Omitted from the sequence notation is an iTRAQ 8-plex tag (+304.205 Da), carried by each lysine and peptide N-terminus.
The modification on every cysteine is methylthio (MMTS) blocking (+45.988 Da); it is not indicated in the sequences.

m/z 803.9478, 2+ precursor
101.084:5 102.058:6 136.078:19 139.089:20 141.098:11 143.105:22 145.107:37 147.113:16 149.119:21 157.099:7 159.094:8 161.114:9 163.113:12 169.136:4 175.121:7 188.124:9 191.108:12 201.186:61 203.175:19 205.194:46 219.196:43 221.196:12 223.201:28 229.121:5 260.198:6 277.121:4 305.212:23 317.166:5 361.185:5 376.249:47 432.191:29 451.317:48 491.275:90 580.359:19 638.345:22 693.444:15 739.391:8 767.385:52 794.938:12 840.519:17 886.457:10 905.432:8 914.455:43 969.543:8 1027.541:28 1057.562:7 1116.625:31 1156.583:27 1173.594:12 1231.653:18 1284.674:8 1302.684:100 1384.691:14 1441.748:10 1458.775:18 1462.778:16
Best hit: ADFEFLEK
Est. probability: 99%
Theoretical neutral mass: 1605.8864 Da
Error: -3.3 ppm
Backbone bonds with an ion: 7 of 7
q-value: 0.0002
From protein: Xylose isomerase (Lalb_Chr11g0072331, A0A6A5P624)
Stretches of unproven order: none
Marked peaks:
- y1, 451.317
- y2, 580.359
- y3, 693.444
- y4, 840.519
- y5, 969.543
- y6, 1116.625
- y7, 1231.653
- b1, 376.249
- b2, 491.275
- b3, 638.345
- b4, 767.385
- b5, 914.455
- b6, 1027.541
- b7, 1156.583
- a4, 739.391
- a5, 886.457
- prec-H2O++, 794.938
- intact tag, 305.212

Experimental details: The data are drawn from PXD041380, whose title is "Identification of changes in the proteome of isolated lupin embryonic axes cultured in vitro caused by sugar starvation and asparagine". The study's record names Lupinus albus and Lupinus mutabilis. Axes ground in liquid nitrogen, Tris buffer extraction, TCA/acetone precipitation, FASP digestion, iTRAQ 8plex labelling, pooled, high-pH reversed-phase fractionation (25 fractions), LC-MS/MS on Q Exactive. Conditions of this sample: material: embryonic axes; time: 96 h in vitro culture; medium: Heller medium. Protease: trypsin. The data come from Q Exactive.